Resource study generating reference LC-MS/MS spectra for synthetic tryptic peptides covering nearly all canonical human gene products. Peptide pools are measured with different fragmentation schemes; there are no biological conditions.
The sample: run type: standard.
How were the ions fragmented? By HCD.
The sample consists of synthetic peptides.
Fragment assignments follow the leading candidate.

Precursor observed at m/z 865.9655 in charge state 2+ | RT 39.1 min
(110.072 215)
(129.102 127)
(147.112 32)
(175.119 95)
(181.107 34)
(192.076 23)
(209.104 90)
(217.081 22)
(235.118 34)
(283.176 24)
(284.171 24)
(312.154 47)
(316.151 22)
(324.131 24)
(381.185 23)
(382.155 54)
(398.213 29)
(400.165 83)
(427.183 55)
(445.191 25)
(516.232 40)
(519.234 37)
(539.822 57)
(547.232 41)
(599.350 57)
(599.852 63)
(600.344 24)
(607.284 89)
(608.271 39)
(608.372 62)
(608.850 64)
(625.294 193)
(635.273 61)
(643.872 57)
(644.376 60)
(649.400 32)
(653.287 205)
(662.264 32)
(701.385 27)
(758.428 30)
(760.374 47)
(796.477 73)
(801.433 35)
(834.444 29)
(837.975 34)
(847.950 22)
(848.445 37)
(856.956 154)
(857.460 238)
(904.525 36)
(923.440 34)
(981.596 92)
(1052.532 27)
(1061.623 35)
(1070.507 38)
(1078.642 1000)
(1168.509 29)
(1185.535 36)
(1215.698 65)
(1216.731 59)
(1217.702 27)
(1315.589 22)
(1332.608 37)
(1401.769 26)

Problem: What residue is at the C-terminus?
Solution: Arginine (R)

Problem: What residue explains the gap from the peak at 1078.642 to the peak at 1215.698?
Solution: For a gap of 137.056, the match is histidine (H), with residue mass 137.059.

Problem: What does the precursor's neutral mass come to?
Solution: Computed: 1729.916 Da. Method: (m/z − 1.00728) × 2.

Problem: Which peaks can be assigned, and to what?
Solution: 1078.64 is y9; 857.46 is parent-NH3++; 110.07 is immonium H; 653.29 is b6; 625.29 is a6; 856.96 is parent-H2O++; 175.12 is y1; 981.60 is y8; 209.10 is int. AH; 796.48 is y6; 1215.70 is y10; 599.85 is y10-NH3++; 635.27 is b6-H2O; 644.38 is int. PGKFTL; 599.35 is y10-H2O++; 539.82 is y9++; 643.87 is y11++; 427.18 is b4-H2O; 312.15 is b3-H2O; 516.23 is b5; 801.43 is y14++; 1061.62 is y9-NH3; 235.12 is int. HP; 181.11 is int. AH-CO; 649.40 is y5; 701.39 is y12++; 1401.77 is y12; 445.19 is b4; 283.18 is int. PGK; 324.13 is int. DAH; 217.08 is b2; 316.15 is int. SLD

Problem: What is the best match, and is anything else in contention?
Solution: ESLDAHPGKFTLFIR 99%

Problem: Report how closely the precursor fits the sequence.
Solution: Using the theoretical m/z of 865.9649, one obtains an error of +0.7 ppm.

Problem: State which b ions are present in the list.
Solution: b2, b4, b5 and b6.

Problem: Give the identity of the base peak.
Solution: Identity of m/z 1078.642: y9 - the last 9 residues (PGKFTLFIR), charge 1+.